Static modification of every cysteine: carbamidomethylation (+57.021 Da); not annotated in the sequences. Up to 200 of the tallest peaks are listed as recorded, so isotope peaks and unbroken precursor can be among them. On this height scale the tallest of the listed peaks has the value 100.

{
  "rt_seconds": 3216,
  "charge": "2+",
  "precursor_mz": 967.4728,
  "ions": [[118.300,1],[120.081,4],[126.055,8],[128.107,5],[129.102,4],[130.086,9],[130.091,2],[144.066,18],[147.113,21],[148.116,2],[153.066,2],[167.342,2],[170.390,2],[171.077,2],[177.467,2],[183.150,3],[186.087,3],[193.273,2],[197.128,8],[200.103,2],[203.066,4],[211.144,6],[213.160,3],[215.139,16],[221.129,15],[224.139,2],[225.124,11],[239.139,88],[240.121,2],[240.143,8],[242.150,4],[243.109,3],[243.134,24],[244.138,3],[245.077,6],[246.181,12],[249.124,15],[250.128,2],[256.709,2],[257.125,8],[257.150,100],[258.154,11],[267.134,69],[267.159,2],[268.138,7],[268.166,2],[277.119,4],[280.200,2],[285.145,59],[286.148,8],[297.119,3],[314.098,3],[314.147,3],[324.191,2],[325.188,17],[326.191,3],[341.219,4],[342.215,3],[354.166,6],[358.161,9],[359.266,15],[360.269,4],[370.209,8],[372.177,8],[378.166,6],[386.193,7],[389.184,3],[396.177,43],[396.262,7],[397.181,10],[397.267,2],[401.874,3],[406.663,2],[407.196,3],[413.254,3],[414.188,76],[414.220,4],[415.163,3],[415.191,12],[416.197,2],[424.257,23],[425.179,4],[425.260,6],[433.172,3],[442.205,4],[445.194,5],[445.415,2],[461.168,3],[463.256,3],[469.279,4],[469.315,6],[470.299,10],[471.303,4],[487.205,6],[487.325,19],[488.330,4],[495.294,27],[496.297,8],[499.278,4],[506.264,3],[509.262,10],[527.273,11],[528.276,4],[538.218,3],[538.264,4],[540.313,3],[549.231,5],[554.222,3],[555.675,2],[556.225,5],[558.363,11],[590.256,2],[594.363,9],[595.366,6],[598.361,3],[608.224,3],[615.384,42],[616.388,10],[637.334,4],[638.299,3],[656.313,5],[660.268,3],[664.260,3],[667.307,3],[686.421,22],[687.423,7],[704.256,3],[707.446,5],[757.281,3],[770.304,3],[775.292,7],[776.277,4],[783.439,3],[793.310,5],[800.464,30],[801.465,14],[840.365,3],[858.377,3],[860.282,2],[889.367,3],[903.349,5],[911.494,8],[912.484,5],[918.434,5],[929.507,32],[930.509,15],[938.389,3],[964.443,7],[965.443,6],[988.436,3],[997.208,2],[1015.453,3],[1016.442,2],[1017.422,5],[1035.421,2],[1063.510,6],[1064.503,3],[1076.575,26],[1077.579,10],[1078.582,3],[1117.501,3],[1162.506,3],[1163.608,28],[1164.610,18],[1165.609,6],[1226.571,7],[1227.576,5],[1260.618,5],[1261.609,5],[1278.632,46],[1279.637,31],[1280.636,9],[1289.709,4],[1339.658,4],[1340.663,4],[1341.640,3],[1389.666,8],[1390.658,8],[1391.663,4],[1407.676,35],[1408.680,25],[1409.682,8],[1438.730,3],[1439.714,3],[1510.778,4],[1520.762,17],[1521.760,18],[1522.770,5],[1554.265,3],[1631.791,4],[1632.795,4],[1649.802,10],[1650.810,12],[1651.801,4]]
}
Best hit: [Acetyl]-EIELEDSFENAGAQLVK
Estimated probability: 0.65
Alternative assignments: something unlisted, 0.35
Fragment ions: 257.150 a2, 414.188 b3, 267.134 b2-H2O, 285.145 b2, 1278.632 y12, 396.177 b3-H2O, 615.384 y6, 1407.676 y13, 929.507 y9, 1279.637 y12+i, 800.464 y8, 1163.608 y11, 1076.575 y10, 1408.680 y13+i, 243.134 internal IE, 686.421 y7, 147.113 y1, 487.325 y4, 144.066 a1, 1164.610 y11+i, 1521.760 y14+i, 1520.762 y14, 215.139 internal IE-CO, 359.266 y3, 930.509 y9+i, 249.124 internal FE-CO, 801.465 y8+i, 246.181 y2, 415.191 b3+i, 1650.810 y15+i, 527.273 b4, 225.124 internal IE-H2O, 558.363 y5, 258.154 a2+i, 1077.579 y10+i, 616.388 y6+i, 1649.802 y15, 509.262 b4-H2O, 397.181 b3-H2O+i, 470.299 y4-NH3, 358.161 internal LED, 130.086 y1-NH3, 1280.636 y12+2i, 257.125 internal GAQ, 1389.666 y13-H2O, 286.148 b2+i, 1390.658 y13-H2O+i, 911.494 y9-H2O, 1409.682 y13+2i, 372.177 internal ELE, 370.209 internal GAQL, 386.193 a3, 687.423 y7+i, 268.138 b2-H2O+i, 487.205 internal ELED, 354.166 internal ELE-H2O, 1165.609 y11+2i, 469.315 y4-H2O, 245.077 internal ED, 1522.770 y14+2i, 912.484 y9-NH3, 1260.618 y12-H2O, 445.194 internal LEDS, 656.313 b5, 360.269 y3+i, 129.102 y1-H2O, 341.219 internal QLV, 499.278 a4, 1651.801 y15+2i, 528.276 b4+i, 120.081 imm F, 1631.791 y15-H2O, 203.066 internal DS, 277.119 internal FE, 242.150 internal QL, 471.303 y4-NH3+i, 1391.663 y13-H2O+2i, 488.330 y4+i, 1632.795 y15-H2O+i, 783.439 y8-NH3, 858.377 b7, 244.138 internal IE+i, 638.299 b5-H2O, 840.365 b7-H2O, 243.109 internal NAG, 213.160 internal LV, 598.361 y6-NH3, 1078.582 y10+2i, 186.087 internal NA, 314.147 internal NAGA, 250.128 internal FE-CO+i, 200.103 internal AQ, 416.197 b3+2i, 148.116 y1+i

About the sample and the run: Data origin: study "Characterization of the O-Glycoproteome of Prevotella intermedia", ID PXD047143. The analysed material came from Prevotella intermedia ATCC 25611 = DSM 20706. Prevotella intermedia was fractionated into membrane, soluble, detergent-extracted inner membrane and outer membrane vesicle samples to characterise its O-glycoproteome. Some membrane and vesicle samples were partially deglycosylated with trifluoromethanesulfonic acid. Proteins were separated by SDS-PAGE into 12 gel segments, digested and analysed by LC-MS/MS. Sample conditions: strain: ATCC 25611. Cleaved with trypsin. Instrument of acquisition: Orbitrap Fusion Lumos.